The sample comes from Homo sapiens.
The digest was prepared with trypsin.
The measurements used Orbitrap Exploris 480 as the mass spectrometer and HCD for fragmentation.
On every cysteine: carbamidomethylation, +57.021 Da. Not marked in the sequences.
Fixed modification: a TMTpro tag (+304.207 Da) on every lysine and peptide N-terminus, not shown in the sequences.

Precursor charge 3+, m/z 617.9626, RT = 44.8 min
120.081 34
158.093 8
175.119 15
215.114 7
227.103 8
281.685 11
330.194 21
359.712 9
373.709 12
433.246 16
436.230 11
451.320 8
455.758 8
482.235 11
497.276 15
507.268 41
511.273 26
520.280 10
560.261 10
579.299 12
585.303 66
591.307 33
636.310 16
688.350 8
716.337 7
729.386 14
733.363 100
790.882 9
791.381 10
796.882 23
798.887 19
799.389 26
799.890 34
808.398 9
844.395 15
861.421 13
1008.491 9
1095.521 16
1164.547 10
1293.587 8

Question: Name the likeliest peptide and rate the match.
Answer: RES[Phospho]SFQPEAGFGR
ID confidence: almost certain

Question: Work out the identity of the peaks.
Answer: y7 (733.363), precursor-H3PO4+++ (585.303), y5 (507.268), F immonium (120.081), b6-H3PO4++ (511.273), b3-H3PO4++ (330.194), y6 (636.310), y10 (1095.521), y1 (175.119), b4 (844.395), y8 (861.421), b4-H3PO4++ (373.709), y4 (436.230), y11-H3PO4 (1164.547), b6++ (560.261), y9 (1008.491), y12-H3PO4 (1293.587), PE internal (227.103), b10-H3PO4++ (688.350), y1-NH3 (158.093), y7-NH3 (716.337), y2-NH3 (215.114)

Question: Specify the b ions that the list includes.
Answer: b4 and b6.

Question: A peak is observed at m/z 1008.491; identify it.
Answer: The peak at m/z 1008.491 is assigned to y9, which represents the last 9 residues (FQPEAGFGR), charge 1+.

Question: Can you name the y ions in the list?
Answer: y1, y4, y5, y6, y7, y8, y9 and y10.

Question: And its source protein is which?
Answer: Homeobox protein Hox-B4 (HOXB4, P17483), residues 44 to 56.